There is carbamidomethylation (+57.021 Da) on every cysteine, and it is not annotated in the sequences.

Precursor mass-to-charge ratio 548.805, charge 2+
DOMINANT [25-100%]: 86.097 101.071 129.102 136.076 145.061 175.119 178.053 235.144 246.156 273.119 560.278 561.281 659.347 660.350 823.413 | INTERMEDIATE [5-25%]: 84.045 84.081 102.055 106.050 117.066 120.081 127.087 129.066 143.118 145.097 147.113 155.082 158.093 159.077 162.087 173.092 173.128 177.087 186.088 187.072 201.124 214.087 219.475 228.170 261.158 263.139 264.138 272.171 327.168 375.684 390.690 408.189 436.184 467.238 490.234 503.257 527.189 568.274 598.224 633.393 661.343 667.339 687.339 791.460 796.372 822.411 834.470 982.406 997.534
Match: VYGTTGTK(carb)VK
Confidence: very low
Neutral mass: 1095.595 Da
Fragment annotation:
84.081,imm(K-NH3)
129.102,y1-H2O
136.076,imm(Y)
147.113,y1
228.170,y2-H2O
235.144,a2
263.139,b2
467.238,b9-NH3^2+
834.470,y8
997.534,y9

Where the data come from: This sample is of Homo sapiens origin. RNA pull-down with streptavidin magnetic beads; eluted proteins were run on SDS-PAGE and Coomassie stained, then in-gel digested with trypsin and desalted on C18; analysed by nanoLC-MS/MS (60 min gradient, C18) on a Q Exactive HF-X with DDA in positive mode. Proteolytic enzyme: trypsin. Fragmentation mode: HCD.